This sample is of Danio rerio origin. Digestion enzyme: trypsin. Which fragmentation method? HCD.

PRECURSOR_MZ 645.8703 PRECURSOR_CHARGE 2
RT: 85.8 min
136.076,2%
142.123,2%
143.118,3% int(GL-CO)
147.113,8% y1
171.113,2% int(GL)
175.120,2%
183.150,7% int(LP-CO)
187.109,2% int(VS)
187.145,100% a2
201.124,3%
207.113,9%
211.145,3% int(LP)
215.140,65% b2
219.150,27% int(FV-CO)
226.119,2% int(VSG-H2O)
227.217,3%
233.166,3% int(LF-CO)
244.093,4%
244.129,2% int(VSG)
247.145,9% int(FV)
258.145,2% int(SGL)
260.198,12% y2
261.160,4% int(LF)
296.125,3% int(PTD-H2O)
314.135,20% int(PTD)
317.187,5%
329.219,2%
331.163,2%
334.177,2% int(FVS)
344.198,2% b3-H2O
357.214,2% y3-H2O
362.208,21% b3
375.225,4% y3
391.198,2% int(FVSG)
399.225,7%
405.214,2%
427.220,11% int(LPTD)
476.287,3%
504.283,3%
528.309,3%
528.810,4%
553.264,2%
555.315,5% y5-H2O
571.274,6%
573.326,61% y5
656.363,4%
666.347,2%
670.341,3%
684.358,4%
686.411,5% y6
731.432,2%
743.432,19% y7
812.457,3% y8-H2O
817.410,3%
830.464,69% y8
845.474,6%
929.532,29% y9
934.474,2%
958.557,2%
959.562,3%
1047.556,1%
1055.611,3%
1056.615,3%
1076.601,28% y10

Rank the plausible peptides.
TLFVSGLPTDIK - 0.99

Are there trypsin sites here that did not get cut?
No site was missed.

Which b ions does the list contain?
b2 and b3.

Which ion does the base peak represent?
The peak at m/z 187.145 is the ion a2, which here means the first 2 residues (TL), charge 1+, minus CO.

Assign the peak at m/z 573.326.
You are looking at y5 at m/z 573.326, which corresponds to the last 5 residues (PTDIK), charge 1+.